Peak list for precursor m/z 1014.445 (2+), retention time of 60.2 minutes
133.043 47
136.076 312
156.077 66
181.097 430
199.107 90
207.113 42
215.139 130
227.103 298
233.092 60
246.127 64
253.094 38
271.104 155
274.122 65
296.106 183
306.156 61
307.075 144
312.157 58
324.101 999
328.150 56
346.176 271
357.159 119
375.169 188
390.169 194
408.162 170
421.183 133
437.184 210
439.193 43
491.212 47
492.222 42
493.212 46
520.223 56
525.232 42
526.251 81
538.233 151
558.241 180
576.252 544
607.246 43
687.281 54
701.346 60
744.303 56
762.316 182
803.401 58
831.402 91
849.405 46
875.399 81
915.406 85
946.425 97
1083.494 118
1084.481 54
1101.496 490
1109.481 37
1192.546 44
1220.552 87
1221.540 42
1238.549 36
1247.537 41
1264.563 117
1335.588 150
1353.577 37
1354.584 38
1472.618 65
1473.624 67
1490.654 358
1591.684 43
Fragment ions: 156.077 -> y(1); 271.104 -> y(2); 408.162 -> y(3); 576.252 -> y(5); 762.316 -> y(7); 875.399 -> y(8); 1101.496 -> y(10); 1264.563 -> y(11); 1490.654 -> y(13); 324.101 -> b(2); 437.184 -> b(3); 538.233 -> b(4); 253.094 -> y(2)-H2O; 687.281 -> y(6)-H2O; 744.303 -> y(7)-H2O; 1083.494 -> y(10)-H2O; 1247.537 -> y(11)-NH3; 1473.624 -> y(13)-NH3; 520.223 -> b(4)-H2O; 296.106 -> a(2); 181.097 -> int. TP-H2O; 199.107 -> int. TP; 215.139 -> int. LT; 227.103 -> int. PE; 246.127 -> int. C[+57.0215]L-CO; 274.122 -> int. C[+57.0215]L; 306.156 -> int. PAH; 328.150 -> int. TPE; 357.159 -> int. C[+57.0215]LT-H2O; 375.169 -> int. C[+57.0215]LT; 390.169 -> int. PEY; 421.183 -> int. PAHN[+0.9840]; 491.212 -> int. TPEY; 526.251 -> int. PELGE; 133.043 -> imm. C(cam); 136.076 -> imm. Y
Hits:
1. YC[+57.0215]LTPEYPELGEPAHN[+0.9840]H (very high, 99%)
PTMs: carbamidomethylation on C2 and deamidation on N16 | Formula: C90H126N22O30S | Protein match: Calponin-1 (CNN1, P51911) | Protein positions: 272-288 | Observed mass: 2026.875 Da | Residues the ladder does not order: Y1-C2, P5-E6, P8-E9, G11-E12, P13-A14

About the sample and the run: The biological material was derived from Homo sapiens. Experimental condition: clinical group: histologically normal; time: adult; material: urinary bladder; extract: basic reversed-phase peptide fractionation; method: basic reversed-phase fractionation, LTQ Orbitrap Elite; fraction: 01. Peptides were fragmented with HCD.